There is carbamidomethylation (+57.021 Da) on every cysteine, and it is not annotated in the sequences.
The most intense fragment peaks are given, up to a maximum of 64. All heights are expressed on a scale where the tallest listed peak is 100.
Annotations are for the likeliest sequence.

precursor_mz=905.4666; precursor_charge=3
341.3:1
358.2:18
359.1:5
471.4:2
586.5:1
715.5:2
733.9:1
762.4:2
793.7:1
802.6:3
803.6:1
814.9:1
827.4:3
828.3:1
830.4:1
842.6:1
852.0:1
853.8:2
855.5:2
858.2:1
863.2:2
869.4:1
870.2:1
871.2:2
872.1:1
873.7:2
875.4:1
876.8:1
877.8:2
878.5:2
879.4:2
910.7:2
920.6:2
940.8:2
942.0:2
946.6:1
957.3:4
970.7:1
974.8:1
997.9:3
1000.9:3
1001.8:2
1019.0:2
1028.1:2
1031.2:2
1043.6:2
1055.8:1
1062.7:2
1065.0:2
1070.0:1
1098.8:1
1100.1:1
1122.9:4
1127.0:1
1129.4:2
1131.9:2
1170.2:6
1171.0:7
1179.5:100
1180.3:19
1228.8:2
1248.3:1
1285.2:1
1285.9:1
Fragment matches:
mz,ion
358.2,y3
871.2,b18^2+
1000.9,b21^2+
1065.0,b22^2+
1122.9,b23^2+
1179.5,b24^2+
1170.2,b24-H2O^2+
359.1,y3 isotope
Best candidate: EVSSRPSTPGLSVVSGISATSEDIPNK
Conf.: fairly high
Modifications: none
Theoretical neutral mass: 2713.3770 Da
Error: +0.4 ppm
Bond coverage: 5 of 26
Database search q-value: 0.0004
Protein: GTPase-activating protein and VPS9 domain-containing protein 1 (GAPVD1, Q14C86)
Order not fixed by the main ion series: E1-S18, A19-S21, P25-K27

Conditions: The sample derives from Homo sapiens. The study looks for nuclear binding partners of the oncogenic p73 isoform ΔNp73α in keratinocytes transformed by beta-HPV type 38 E6/E7 (38HK). Tandem affinity purification of nuclear extracts from 38HK stably expressing ΔNp73α-TAP was compared with cells expressing the TAP tag alone as a negative control. Recorded for this sample: strain: 38HK (HPV38 E6/E7-transformed keratinocytes); material: nuclear protein extract; extract: tandem affinity purification (IgG then calmodulin). Protein cleavage by trypsin. MS2 spectra: CID, acquired on LTQ Orbitrap Elite. Fragment tolerance: 0.5 m/z.